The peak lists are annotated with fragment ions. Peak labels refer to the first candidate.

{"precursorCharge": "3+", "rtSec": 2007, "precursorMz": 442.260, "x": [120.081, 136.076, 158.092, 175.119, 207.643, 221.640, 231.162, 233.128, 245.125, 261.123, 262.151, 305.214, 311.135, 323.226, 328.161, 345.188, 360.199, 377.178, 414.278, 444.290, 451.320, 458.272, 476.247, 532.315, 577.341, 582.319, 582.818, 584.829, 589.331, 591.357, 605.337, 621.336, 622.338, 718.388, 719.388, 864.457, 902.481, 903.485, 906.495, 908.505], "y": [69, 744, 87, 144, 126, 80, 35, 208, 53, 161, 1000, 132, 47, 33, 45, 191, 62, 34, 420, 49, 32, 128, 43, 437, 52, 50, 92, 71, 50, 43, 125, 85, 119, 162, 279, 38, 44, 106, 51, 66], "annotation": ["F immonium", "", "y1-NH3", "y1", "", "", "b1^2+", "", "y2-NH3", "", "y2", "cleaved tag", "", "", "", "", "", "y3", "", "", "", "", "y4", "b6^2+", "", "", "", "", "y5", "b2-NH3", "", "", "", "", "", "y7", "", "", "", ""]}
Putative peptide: (+304.21)-RFQLVDSR
Confidence: 99%
Competing matches: none
Mods: a TMTpro tag on the N-terminus
Chemical formula: C52[13C]7H98N16[15N]2O16
Calculated monoisotopic mass: 1323.7584 Da
Explained intensity: 37%
Cleavages seen: 6 of 7
Source protein: Thiosulfate sulfurtransferase (Tst, P52196)
Order taken from the database: F2-Q3

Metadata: This one is from Mus musculus. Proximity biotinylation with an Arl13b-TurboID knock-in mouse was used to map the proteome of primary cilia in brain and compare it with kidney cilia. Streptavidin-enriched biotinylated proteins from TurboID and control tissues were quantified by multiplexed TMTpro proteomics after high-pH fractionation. Experimental condition: extract: streptavidin-enriched biotinylated proteins; fraction: fraction 10. Digestion: trypsin. Dissociation method: HCD.